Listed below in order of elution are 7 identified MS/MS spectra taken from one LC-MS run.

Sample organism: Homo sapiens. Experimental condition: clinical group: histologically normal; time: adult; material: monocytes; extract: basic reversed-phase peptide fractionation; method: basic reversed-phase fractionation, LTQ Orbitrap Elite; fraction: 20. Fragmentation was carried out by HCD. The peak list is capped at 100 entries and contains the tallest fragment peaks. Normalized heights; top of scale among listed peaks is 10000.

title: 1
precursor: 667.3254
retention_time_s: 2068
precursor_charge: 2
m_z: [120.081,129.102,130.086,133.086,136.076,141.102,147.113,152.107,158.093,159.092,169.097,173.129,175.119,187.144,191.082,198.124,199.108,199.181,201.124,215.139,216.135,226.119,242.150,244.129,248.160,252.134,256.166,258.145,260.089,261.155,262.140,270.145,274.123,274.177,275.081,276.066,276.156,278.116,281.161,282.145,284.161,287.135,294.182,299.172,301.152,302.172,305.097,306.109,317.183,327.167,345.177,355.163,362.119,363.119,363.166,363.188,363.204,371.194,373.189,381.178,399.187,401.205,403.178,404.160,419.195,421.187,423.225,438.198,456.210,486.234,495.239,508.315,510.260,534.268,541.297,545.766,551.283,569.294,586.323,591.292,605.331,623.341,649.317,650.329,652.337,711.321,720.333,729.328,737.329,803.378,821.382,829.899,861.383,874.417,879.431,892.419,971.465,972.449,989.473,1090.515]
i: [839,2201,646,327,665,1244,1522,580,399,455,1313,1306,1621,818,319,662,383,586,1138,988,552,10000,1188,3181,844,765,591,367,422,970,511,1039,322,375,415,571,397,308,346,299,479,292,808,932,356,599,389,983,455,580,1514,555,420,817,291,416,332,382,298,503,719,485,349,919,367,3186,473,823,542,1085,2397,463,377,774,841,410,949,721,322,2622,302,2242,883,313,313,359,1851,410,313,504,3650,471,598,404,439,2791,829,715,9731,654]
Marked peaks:
b2-H2O: 226.12
y9: 989.47
y7: 821.38
y3: 421.19
b2: 244.13
y8: 892.42
y5: 591.29
y9++: 495.24
y1-H2O: 129.10
y6: 720.33
y1: 147.11
b3: 345.18
internal PA: 169.10
internal PA-CO: 141.10
y9-H2O++: 486.23
internal TPA: 270.15
internal LT: 215.14
y2: 261.16
y3-NH3: 404.16
y9-H2O: 971.47
y8-NH3++: 438.20
internal LT-CO: 187.14
y4: 534.27
internal TPA-H2O: 252.13
internal PATEGL: 569.29
internal PATE: 399.19
y9-NH3: 972.45
y10: 1090.52
y1-NH3: 130.09
b3-H2O: 327.17
a2: 216.14
internal PATEG: 456.21
y7-H2O: 803.38
internal TEGL: 401.21
a3: 317.18
internal C[Carbamidomethyl]N: 275.08
y10++: 545.77
y8-H2O: 874.42
internal TP: 199.11
internal TPAT: 371.19
y3-H2O: 403.18
internal LC[Carbamidomethyl]: 274.12
Candidate sequences:
1. [Carbamyl]-SLTPATEGLC[Carbamidomethyl]NK, 0.99
Explained intensity: 66%

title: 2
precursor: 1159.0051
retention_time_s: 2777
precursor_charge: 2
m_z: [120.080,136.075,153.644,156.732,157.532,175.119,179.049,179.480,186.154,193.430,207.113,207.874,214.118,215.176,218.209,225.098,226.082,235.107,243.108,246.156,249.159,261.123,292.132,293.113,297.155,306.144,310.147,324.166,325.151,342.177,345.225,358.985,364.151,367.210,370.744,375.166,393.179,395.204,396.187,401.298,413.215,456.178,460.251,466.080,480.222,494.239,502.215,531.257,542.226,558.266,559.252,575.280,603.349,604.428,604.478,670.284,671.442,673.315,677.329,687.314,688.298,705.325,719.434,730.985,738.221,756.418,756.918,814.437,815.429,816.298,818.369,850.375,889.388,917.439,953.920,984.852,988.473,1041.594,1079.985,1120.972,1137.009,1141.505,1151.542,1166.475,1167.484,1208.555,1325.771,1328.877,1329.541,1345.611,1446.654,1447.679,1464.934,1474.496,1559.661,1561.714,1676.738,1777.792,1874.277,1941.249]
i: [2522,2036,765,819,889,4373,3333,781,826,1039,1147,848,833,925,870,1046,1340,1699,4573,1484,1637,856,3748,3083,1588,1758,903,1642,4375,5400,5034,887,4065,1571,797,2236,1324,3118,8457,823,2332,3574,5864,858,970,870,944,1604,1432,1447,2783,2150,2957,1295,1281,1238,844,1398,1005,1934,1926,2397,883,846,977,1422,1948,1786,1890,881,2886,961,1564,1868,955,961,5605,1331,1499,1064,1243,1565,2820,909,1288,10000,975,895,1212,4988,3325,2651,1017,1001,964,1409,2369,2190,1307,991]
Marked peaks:
y11: 1208.56
y4: 460.25
y9: 988.47
y3: 345.23
y12: 1345.61
y1: 175.12
internal FTD: 364.15
internal GFS: 292.13
y13: 1446.65
y7: 818.37
y10: 1151.54
F immonium: 120.08
y15: 1676.74
b4-H2O: 375.17
y16: 1777.79
y5: 575.28
Y immonium: 136.08
y8: 917.44
b3: 306.14
y16++: 889.39
y19++: 1079.99
y2: 246.16
y14: 1561.71
y12++: 673.32
b4: 393.18
b11 isotope: 1167.48
b12: 1329.54
y17-H2O++: 953.92
b11: 1166.48
Candidate sequences:
1. TGFSFTDDTHGYAVNEDDVAR, 0.99
Explained intensity: 42%

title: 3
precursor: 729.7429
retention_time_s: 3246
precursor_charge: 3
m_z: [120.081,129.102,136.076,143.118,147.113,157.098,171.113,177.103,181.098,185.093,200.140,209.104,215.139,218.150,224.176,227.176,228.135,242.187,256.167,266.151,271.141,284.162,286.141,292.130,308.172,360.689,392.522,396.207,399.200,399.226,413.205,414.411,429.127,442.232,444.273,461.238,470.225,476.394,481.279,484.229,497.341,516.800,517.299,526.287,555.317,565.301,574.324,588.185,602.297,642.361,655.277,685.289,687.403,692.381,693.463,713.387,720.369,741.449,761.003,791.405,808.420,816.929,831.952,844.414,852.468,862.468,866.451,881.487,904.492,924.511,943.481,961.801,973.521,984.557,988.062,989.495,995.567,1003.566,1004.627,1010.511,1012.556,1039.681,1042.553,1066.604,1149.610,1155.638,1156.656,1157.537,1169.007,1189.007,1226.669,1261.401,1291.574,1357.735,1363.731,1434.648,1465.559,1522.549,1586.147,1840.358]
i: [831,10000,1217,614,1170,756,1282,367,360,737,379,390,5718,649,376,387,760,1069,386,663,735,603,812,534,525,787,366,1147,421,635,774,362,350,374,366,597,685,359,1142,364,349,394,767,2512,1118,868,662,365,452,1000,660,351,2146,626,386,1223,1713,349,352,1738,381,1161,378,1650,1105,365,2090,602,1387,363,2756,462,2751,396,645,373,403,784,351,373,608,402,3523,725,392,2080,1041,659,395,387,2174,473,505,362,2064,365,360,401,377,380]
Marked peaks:
y2: 215.14
y10: 1042.55
y9: 943.48
y19++: 973.52
y12: 1226.67
y11: 1155.64
y13: 1363.73
y8: 844.41
b9++: 481.28
b2: 242.19
y6: 642.36
internal VEG: 286.14
internal PSVE: 413.21
internal PSVEG: 470.23
internal PSV-H2O: 266.15
internal VEGL: 399.23
internal PSV: 284.16
y17++: 881.49
internal GLH: 308.17
b10++: 516.80
y16++: 831.95
b2-H2O: 224.18
Candidate sequences:
1. KLPSVEGLHAIVVSDRDGVPV, 0.99
Explained intensity: 34%

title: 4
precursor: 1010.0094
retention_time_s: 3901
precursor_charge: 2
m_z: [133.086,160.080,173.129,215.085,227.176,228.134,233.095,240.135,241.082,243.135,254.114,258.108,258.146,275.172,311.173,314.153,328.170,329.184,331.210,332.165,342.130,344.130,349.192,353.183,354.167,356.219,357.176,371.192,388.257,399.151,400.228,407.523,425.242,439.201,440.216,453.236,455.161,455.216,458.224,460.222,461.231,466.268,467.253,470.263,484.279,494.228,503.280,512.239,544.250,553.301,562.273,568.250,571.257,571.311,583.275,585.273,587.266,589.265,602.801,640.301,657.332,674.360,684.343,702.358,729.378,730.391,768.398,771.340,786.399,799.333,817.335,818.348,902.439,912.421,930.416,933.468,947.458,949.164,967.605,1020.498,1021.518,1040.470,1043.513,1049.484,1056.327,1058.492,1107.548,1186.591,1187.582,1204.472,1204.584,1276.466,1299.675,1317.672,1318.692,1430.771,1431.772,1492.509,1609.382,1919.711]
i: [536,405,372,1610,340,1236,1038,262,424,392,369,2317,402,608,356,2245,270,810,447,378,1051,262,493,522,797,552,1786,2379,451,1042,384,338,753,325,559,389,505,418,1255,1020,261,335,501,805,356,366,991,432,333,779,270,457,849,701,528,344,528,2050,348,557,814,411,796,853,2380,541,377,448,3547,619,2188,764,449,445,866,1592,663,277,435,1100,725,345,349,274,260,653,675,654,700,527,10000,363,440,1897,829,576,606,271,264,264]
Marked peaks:
y11: 1204.58
y7: 786.40
y6: 729.38
internal QEL: 371.19
internal QE: 258.11
b3-H2O: 314.15
b5: 589.27
y12: 1317.67
internal VQE: 357.18
b2-H2O: 215.09
y8: 933.47
internal TVQE: 458.22
internal VQ: 228.13
y9: 1020.50
internal PED: 342.13
internal GPED: 399.15
b2: 233.10
b4: 460.22
y4: 503.28
b6: 702.36
b5-H2O: 571.26
internal TVQ: 329.18
internal VQEL: 470.26
b6-H2O: 684.34
y10: 1107.55
y11-H2O: 1186.59
y2: 275.17
y13 isotope: 1431.77
y13: 1430.77
internal ELL: 356.22
internal PEDLQ: 583.28
internal QEL-H2O: 353.18
y3: 388.26
y12-H2O: 1299.68
internal PEDL: 455.22
y2-NH3: 258.15
internal EL: 243.14
b3: 332.17
y7-H2O: 768.40
internal QELL: 484.28
internal TVQ-H2O: 311.17
y11++: 602.80
internal LL: 227.18
Candidate sequences:
1. MTVQELLPSSFGPEDLQK, 0.99
Explained intensity: 65%

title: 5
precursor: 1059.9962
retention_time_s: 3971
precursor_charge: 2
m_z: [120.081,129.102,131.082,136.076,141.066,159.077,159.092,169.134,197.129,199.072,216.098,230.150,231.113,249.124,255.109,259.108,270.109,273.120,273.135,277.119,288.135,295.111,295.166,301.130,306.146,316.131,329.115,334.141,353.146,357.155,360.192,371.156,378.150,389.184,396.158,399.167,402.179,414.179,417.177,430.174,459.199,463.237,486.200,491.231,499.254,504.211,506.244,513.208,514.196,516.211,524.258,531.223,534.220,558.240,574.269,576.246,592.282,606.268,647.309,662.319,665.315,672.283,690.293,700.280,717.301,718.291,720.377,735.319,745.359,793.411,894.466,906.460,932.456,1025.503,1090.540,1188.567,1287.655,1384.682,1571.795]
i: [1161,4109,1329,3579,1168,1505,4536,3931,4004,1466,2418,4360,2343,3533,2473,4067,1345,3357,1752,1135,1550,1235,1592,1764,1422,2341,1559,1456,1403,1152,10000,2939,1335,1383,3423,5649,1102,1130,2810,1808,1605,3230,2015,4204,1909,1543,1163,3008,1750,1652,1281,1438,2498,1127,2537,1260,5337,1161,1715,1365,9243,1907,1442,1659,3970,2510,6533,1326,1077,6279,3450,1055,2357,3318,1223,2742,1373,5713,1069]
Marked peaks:
internal PVY: 360.19
y6: 665.32
internal PVYMTK: 720.38
y7: 793.41
y12: 1384.68
internal PVYMT: 592.28
W immonium: 159.09
internal PVYM: 491.23
b2-H2O: 259.11
b6-H2O: 717.30
Y immonium: 136.08
a2: 249.12
y8: 894.47
internal YMT: 396.16
internal GTN: 273.12
y9: 1025.50
internal PDGT: 371.16
b4-H2O: 417.18
y10: 1188.57
b6-NH3: 718.29
internal PDGTY: 534.22
internal GTN-H2O: 255.11
b3-H2O: 316.13
y6-H2O: 647.31
internal GTNW: 459.20
y2: 295.17
b3: 334.14
b5-H2O: 531.22
a3: 306.15
internal PDG: 270.11
internal YMT-H2O: 378.15
b6: 735.32
internal YMTK: 524.26
F immonium: 120.08
b2: 277.12
internal TNW: 402.18
Candidate sequences:
1. EFGTNWPVYMTKPDGTYI, 0.99
Explained intensity: 58%

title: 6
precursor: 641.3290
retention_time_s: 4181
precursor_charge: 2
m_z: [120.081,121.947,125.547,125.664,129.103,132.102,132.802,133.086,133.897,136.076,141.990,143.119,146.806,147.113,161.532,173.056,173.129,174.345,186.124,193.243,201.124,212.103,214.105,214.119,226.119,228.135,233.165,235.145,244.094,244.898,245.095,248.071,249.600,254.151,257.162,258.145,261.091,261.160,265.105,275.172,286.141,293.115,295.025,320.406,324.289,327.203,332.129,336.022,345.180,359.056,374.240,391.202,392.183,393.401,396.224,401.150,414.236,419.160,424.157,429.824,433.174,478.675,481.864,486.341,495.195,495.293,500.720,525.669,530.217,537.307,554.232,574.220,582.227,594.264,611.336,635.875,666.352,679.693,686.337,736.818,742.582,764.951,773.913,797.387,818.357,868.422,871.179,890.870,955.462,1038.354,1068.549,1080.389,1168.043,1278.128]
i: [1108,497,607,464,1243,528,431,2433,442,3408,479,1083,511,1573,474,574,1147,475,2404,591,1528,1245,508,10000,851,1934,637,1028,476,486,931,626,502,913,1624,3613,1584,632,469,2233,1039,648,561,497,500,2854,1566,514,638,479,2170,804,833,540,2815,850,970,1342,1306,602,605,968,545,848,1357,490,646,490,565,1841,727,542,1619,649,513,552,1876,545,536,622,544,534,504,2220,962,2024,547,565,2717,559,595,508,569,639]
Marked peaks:
b2: 214.12
y2-NH3: 258.15
Y immonium: 136.08
b3: 327.20
b4-H2O: 396.22
y8: 955.46
a2: 186.12
y2: 275.17
y6: 797.39
y3: 374.24
y7: 868.42
internal VQ: 228.14
y5: 666.35
y4: 537.31
y2-H2O: 257.16
internal ME: 261.09
y1: 147.11
internal AME: 332.13
internal LS: 201.12
internal AMEY: 495.20
internal SAME: 419.16
internal MEY: 424.16
y1-H2O: 129.10
internal LS-CO: 173.13
b4: 414.24
internal EYV: 392.18
internal YVQ: 391.20
internal EY: 293.12
y9: 1068.55
Candidate sequences:
1. [Carbamyl]-GLLSAMEYVQK, 0.99
Explained intensity: 58%

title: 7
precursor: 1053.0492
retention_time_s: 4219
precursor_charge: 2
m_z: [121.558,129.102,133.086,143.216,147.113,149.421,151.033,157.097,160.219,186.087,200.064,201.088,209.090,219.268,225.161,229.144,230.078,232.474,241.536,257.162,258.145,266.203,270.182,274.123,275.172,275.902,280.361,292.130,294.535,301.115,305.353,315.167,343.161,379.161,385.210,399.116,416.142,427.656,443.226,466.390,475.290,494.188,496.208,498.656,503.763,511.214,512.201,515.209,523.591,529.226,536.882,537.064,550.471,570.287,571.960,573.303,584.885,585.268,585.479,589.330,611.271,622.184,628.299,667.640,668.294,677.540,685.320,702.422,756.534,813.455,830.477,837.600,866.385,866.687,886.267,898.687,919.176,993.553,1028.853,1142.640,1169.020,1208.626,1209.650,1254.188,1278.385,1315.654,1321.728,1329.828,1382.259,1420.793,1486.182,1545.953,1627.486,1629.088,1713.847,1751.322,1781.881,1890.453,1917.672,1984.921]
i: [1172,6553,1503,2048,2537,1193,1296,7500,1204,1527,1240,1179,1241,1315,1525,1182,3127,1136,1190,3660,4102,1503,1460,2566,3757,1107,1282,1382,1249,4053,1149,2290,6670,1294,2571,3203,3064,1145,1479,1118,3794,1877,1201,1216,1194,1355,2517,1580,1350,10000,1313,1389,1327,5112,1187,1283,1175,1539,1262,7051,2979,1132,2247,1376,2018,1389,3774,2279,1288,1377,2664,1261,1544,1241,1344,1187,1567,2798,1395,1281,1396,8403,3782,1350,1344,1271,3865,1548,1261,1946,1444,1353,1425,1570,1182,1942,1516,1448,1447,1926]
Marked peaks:
y10: 1208.63
b1: 157.10
y5: 589.33
internal LDN: 343.16
a1: 129.10
b5: 570.29
y2-NH3: 258.15
internal DNA: 301.12
y11: 1321.73
y4: 475.29
b6: 685.32
y2: 275.17
y2-H2O: 257.16
internal DNAD: 416.14
y8: 993.55
y7: 830.48
b3: 385.21
y1: 147.11
internal LNS: 315.17
y6: 702.42
b6-NH3: 668.29
y12: 1420.79
internal QLNS: 443.23
b2: 270.18
y7-NH3: 813.46
internal SQY: 379.16
Candidate sequences:
1. [Carbamyl]-ILDNADVLSQYQLNSIQK, 0.99
Explained intensity: 44%